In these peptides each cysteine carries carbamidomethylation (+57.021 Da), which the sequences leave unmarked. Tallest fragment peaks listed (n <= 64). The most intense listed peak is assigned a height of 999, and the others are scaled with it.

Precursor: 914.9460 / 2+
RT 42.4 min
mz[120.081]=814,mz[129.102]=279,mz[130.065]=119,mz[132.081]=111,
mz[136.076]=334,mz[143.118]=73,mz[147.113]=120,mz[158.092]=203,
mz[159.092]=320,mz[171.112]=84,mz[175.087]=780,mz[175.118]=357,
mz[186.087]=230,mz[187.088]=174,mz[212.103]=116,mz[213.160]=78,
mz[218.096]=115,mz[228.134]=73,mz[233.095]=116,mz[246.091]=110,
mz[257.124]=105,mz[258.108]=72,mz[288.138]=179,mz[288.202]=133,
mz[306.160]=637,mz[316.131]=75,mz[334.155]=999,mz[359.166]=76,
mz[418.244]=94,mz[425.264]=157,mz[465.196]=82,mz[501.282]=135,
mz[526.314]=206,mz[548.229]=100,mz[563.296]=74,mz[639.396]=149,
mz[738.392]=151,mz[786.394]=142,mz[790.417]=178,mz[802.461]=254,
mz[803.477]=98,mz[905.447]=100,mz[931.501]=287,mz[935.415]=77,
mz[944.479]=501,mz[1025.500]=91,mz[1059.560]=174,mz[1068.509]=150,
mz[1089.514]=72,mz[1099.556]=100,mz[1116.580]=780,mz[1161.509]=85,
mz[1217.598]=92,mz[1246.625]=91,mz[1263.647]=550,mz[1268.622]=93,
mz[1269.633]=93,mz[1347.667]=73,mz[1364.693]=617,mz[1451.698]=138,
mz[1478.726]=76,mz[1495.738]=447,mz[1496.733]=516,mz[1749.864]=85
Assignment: FWMTFGQEYLTHLR - 0.99
Formula: C87H121N21O21S; Calculated monoisotopic mass: 1827.8767 Da; Precursor mass error: +0.4 ppm; Share of listed intensity explained: 63%; Neutral mass: 1827.877 Da; Order not fixed by the main ion series: F1-W2
Marked peaks:
mz[120.081]=814 (imm(F)),mz[129.102]=279 (unassigned),mz[130.065]=119 (unassigned),mz[132.081]=111 (unassigned),
mz[136.076]=334 (imm(Y)),mz[143.118]=73 (unassigned),mz[147.113]=120 (unassigned),mz[158.092]=203 (y(1)-NH3),
mz[159.092]=320 (imm(W)),mz[171.112]=84 (unassigned),mz[175.087]=780 (unassigned),mz[175.118]=357 (y(1)),
mz[186.087]=230 (int GQ),mz[187.088]=174 (unassigned),mz[212.103]=116 (unassigned),mz[213.160]=78 (unassigned),
mz[218.096]=115 (unassigned),mz[228.134]=73 (unassigned),mz[233.095]=116 (int MT),mz[246.091]=110 (unassigned),
mz[257.124]=105 (unassigned),mz[258.108]=72 (int QE),mz[288.138]=179 (unassigned),mz[288.202]=133 (y(2)),
mz[306.160]=637 (a(2)),mz[316.131]=75 (unassigned),mz[334.155]=999 (b(2)),mz[359.166]=76 (unassigned),
mz[418.244]=94 (unassigned),mz[425.264]=157 (y(3)),mz[465.196]=82 (b(3)),mz[501.282]=135 (unassigned),
mz[526.314]=206 (y(4)),mz[548.229]=100 (b(4)-H2O),mz[563.296]=74 (unassigned),mz[639.396]=149 (y(5)),
mz[738.392]=151 (unassigned),mz[786.394]=142 (unassigned),mz[790.417]=178 (unassigned),mz[802.461]=254 (y(6)),
mz[803.477]=98 (unassigned),mz[905.447]=100 (unassigned),mz[931.501]=287 (y(7)),mz[935.415]=77 (unassigned),
mz[944.479]=501 (unassigned),mz[1025.500]=91 (unassigned),mz[1059.560]=174 (y(8)),mz[1068.509]=150 (unassigned),
mz[1089.514]=72 (unassigned),mz[1099.556]=100 (y(9)-NH3),mz[1116.580]=780 (y(9)),mz[1161.509]=85 (unassigned),
mz[1217.598]=92 (unassigned),mz[1246.625]=91 (y(10)-NH3),mz[1263.647]=550 (y(10)),mz[1268.622]=93 (unassigned),
mz[1269.633]=93 (unassigned),mz[1347.667]=73 (y(11)-NH3),mz[1364.693]=617 (y(11)),mz[1451.698]=138 (unassigned),
mz[1478.726]=76 (y(12)-NH3),mz[1495.738]=447 (y(12)),mz[1496.733]=516 (y(12) 13C),mz[1749.864]=85 (unassigned)

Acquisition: Peptides were generated by digestion with trypsin. Instrument = Q Exactive HF; fragmentation = HCD.